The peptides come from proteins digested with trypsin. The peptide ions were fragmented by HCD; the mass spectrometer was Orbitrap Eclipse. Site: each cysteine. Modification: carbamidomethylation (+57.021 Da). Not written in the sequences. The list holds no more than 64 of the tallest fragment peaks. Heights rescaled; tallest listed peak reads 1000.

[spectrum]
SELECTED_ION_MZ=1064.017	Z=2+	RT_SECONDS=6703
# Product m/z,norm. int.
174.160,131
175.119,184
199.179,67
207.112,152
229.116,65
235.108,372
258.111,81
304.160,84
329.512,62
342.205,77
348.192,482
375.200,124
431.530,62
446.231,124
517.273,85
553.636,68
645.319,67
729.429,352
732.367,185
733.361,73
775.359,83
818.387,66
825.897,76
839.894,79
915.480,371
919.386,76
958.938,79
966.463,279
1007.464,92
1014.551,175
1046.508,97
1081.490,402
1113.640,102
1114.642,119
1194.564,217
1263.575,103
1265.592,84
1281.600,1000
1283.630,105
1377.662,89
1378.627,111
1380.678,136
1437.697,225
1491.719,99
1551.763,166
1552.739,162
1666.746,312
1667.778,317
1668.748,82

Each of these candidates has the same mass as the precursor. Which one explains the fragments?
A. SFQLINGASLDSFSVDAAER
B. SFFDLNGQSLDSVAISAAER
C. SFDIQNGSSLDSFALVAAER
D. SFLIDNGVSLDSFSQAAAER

Option D, SFLIDNGVSLDSFSQAAAER.

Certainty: almost certain
Explained peaks:
175.119	y1
304.160	y2
375.200	y3
446.231	y4
517.273	y5
645.319	y6
732.367	y7
966.463	y9
1081.490	y10
1194.564	y11
1281.600	y12
1380.678	y13
1437.697	y14
1551.763	y15
1666.746	y16
235.108	b2
348.192	b3
1263.575	y12-H2O
1377.662	b13-H2O
1378.627	b13-NH3
207.112	a2
229.116	internal-ID
342.205	internal-LID